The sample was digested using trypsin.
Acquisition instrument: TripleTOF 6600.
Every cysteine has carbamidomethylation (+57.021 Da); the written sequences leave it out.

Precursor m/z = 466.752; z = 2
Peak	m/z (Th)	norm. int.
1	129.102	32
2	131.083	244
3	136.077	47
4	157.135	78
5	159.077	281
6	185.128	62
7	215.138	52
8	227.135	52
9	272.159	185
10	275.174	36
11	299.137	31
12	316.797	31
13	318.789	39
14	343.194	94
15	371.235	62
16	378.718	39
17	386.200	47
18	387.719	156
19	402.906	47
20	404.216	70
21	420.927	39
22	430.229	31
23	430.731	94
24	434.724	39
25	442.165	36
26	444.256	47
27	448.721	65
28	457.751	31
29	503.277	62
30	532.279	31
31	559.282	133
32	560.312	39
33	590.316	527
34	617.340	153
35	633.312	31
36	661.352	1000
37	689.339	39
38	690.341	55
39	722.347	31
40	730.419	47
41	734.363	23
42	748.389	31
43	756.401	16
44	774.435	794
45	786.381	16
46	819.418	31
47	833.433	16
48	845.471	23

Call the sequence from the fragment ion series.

The neutral mass calculated from the precursor m/z 466.752 and charge 2+ is 931.489 Da.

y series from the C-terminal end, starting value H2O + H+ (19.018):
y2 275.174: +256.156 = possibly K + Q (order not shown)
y3 404.216: +129.042 = E
y4 503.277: +99.061 = V
y5 590.316: +87.039 = S
y6 661.352: +71.036 = A
y7 774.435: +113.083 = L/I
y8 845.471: +71.036 = A
Interval from the last y ion to the full peptide (MH+): 87.03 = S

b ladder as read from the N-terminus, with a proton (1.007) as the base:
b2 159.077: +158.070 = possibly A + S, or G + T (order not shown)
b3 272.159: +113.082 = L/I
b4 343.194: +71.035 = A
b5 430.229: +87.035 = S

Sequence with mass gaps: SALASVE[256.156 Da]. L = Leu or Ile.

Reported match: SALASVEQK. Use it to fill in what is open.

256.156 = QK (calculated 256.154)
The peptide's calculated mass is 931.497 Da.

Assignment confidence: 90%
Explained peaks: 129.102: y1-H2O, 131.083: a2, 157.135: internal AL-CO, 159.077: b2, 185.128: internal AL, 272.159: b3, 275.174: y2, 343.194: b4, 378.718: y7-H2O 2+, 386.200: y3-H2O, 387.719: y7 2+, 404.216: y3, 430.229: b5, 457.751: prec-H2O 2+, 503.277: y4, 590.316: y5, 661.352: y6, 774.435: y7, 845.471: y8